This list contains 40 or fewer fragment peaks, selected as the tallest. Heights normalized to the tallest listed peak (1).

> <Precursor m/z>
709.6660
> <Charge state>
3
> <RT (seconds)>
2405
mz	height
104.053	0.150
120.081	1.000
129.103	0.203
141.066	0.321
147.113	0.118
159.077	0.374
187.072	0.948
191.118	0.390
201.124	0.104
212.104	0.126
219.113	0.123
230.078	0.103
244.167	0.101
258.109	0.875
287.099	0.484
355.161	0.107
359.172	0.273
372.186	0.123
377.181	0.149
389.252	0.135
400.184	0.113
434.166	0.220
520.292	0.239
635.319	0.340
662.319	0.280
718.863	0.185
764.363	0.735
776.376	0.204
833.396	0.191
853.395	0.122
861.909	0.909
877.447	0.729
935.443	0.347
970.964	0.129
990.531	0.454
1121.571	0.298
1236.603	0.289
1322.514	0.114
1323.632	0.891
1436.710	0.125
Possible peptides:
* ADAFGNDISDMLIEDMNKK - confident
Formula: C89H143N23O33S2; Calculated monoisotopic mass: 2125.9660 Da; Error: +4.8 ppm; Bond coverage: 16 of 18; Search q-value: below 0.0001; Taxon: Methanococcus maripaludis; Precursor neutral mass: 2125.976 Da; Stretches of unproven order: A1-D2, N17-K18
Annotation: immonium M 104.053; immonium F 120.081; y1-H2O+ 129.103; y1+ 147.113; a2+ 159.077; b2+ 187.072; int(AF-CO) 191.118; int(IS) 201.124; int(AF) 219.113; int(ND) 230.078; b3+ 258.109; int(GND) 287.099; y3+ 389.252; int(GNDI) 400.184; int(FGND) 434.166; y4+ 520.292; y5+ 635.319; y11++ 662.319; y12++ 718.863; y6+ 764.363; y13++ 776.376; y14++ 833.396; y15-NH3++ 853.395; y15++ 861.909; y7+ 877.447; y16++ 935.443; y17++ 970.964; y8+ 990.531; y9+ 1121.571; y10+ 1236.603; y11+ 1323.632; y12+ 1436.710

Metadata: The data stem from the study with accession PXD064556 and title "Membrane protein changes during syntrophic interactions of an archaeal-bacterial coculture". Species in the dataset: Nitratidesulfovibrio vulgaris str. Hildenborough and Methanococcus maripaludis S2. Conditions of this sample: treatment: monoculture; material: whole cells; medium: CCMA medium, anaerobic, 37 °C; time: stationary phase. Digested with trypsin. How were the spectra acquired? On Orbitrap Exploris 480, using HCD.